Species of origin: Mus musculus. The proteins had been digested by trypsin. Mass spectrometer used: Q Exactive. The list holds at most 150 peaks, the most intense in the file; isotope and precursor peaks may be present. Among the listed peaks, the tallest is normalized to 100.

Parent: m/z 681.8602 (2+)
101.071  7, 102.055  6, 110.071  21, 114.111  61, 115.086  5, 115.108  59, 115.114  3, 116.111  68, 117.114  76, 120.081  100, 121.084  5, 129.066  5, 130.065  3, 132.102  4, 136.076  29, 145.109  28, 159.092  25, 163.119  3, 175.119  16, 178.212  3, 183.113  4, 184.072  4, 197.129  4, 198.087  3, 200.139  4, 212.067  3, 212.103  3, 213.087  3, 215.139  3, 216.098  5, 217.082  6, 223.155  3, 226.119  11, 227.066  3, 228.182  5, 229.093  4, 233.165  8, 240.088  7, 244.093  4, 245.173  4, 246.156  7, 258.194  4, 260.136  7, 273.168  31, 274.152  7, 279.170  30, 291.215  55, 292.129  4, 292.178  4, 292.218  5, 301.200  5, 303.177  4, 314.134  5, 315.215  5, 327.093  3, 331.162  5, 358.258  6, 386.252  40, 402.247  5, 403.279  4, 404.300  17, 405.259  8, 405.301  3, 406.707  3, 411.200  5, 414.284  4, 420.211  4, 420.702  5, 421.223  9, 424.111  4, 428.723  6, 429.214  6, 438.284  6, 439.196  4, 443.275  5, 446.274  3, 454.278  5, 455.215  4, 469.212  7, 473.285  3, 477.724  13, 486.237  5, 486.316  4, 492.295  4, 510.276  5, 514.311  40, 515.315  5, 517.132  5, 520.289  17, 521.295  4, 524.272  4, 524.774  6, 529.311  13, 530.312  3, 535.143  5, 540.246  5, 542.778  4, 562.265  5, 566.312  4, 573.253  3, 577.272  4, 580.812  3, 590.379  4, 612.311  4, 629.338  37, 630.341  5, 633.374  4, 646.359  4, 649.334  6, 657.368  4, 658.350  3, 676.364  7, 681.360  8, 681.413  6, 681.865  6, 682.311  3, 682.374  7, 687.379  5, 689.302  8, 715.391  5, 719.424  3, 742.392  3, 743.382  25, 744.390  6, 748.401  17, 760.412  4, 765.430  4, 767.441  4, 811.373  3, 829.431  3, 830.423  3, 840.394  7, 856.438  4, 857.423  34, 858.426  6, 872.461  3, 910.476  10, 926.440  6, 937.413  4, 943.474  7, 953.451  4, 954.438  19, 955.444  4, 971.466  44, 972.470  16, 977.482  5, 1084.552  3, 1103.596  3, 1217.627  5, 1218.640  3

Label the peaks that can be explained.
| m/z | ion |
|---|---|
| 101.071 | imm(Q) |
| 114.111 | tag reporter |
| 115.108 | tag reporter |
| 115.114 | tag reporter |
| 116.111 | tag reporter |
| 117.114 | tag reporter |
| 120.081 | imm(F) |
| 121.084 | imm(F) isotope |
| 132.102 | y1 |
| 145.109 | whole tag |
| 216.098 | int. QD-CO |
| 229.093 | int. NN |
| 244.093 | int. QD |
| 245.173 | a1 |
| 273.168 | b1 |
| 279.170 | y2 |
| 358.258 | a2 |
| 386.252 | b2 |
| 486.316 | a3 |
| 514.311 | b3 |
| 515.315 | b3 isotope |
| 612.311 | b4-NH3 |
| 629.338 | b4 |
| 630.341 | b4 isotope |
| 681.865 | prec^2 |
| 715.391 | a5 |
| 743.382 | b5 |
| 744.390 | b5 isotope |
| 829.431 | a6 |
| 840.394 | b6-NH3 |
| 857.423 | b6 |
| 858.426 | b6 isotope |
| 943.474 | a7 |
| 953.451 | b7-H2O |
| 954.438 | b7-NH3 |
| 955.444 | b7-NH3 isotope |
| 971.466 | b7 |
| 972.470 | b7 isotope |
| 1084.552 | b8 |

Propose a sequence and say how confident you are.
[iTRAQ4plex]-QIQDNNNIFL
Assignment confidence: 0.99